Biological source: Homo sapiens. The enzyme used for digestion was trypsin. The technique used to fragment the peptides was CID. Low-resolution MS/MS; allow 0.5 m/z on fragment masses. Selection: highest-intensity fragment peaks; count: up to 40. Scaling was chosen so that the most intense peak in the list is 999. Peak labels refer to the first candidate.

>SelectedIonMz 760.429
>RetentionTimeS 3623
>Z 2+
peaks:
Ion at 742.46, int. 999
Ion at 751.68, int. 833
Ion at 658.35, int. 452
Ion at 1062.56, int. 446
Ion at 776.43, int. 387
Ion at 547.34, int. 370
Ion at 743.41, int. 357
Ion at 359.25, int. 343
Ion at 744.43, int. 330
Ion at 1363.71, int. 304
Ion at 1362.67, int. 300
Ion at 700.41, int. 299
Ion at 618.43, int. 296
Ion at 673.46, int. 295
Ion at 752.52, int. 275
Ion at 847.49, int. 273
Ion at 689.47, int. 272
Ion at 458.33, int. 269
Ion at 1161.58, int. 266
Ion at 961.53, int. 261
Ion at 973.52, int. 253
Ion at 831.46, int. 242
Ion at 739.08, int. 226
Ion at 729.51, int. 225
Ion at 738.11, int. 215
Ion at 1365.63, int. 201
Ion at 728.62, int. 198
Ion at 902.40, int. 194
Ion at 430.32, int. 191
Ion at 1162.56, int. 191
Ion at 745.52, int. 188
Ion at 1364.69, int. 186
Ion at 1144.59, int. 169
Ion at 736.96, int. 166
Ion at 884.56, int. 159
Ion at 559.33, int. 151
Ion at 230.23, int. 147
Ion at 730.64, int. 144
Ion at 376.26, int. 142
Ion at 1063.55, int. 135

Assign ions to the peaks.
[(376.26, "y1"), (547.34, "y3"), (618.43, "y4"), (689.47, "y5"), (776.43, "y6"), (847.49, "y7"), (961.53, "y8"), (1062.56, "y9"), (1161.58, "y10"), (359.25, "b1"), (458.33, "b2"), (559.33, "b3"), (673.46, "b4"), (831.46, "b6"), (902.40, "b7"), (973.52, "b8"), (1144.59, "b10"), (884.56, "b7-H2O"), (430.32, "a2"), (751.68, "precursor-H2O^2+"), (1063.55, "y9 iso1"), (1162.56, "y10 iso1")]

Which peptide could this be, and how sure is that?
[TMT6plex]-EVTNASAAGNK[TMT6plex] (99%)

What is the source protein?
DNA polymerase delta subunit 3 (POLD3, Q15054), residues 217 to 227.

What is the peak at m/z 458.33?
The ion b2 gives the peak at m/z 458.33; it corresponds to the first 2 residues (EV), charge 1+.

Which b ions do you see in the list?
b1, b2, b3, b4, b6, b7, b8 and b10.

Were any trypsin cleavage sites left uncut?
It has none.